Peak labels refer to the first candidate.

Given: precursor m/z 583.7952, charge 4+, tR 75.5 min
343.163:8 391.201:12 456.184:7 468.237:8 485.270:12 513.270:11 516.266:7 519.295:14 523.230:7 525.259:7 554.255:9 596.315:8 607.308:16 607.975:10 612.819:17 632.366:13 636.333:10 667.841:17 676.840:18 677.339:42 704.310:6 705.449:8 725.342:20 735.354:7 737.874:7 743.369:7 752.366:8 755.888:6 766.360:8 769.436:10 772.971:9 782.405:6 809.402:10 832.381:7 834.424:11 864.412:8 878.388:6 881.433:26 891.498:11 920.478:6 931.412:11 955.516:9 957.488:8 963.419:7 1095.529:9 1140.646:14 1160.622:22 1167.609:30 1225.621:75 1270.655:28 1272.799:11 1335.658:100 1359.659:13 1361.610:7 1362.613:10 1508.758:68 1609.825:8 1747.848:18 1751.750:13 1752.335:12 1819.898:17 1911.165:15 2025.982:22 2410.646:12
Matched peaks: 391.201 y3, 519.295 y4, 769.436 y6, 955.516 y7, 1167.609 y9, 612.819 y10^2+, 676.840 y11^2+, 1508.758 y13, 1819.898 y16, 607.308 y16^3+, 513.270 b5, 725.342 b7, 881.433 b9, 1160.622 y10-64, 1335.658 y11-17, 667.841 y11-18^2+, 864.412 b9-17, 1359.659 b14-18, 485.270 a5, 343.163 DIN internal, 456.184 GPDW internal
Putative IDs:
1. VDINAPDVGVQGPDWHLKM[Oxidation]PK, high
Molecular formula: C104H162N28O31S | Precursor error: -7.0 ppm | Matched intensity: 47% | Cleavages seen: 11 of 20 | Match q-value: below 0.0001 | Organism: Homo sapiens

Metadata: The sample comes from Homo sapiens. Sample conditions: material: esophageal biopsy. The digest was prepared with trypsin. MS instrument: timsTOF Pro 2.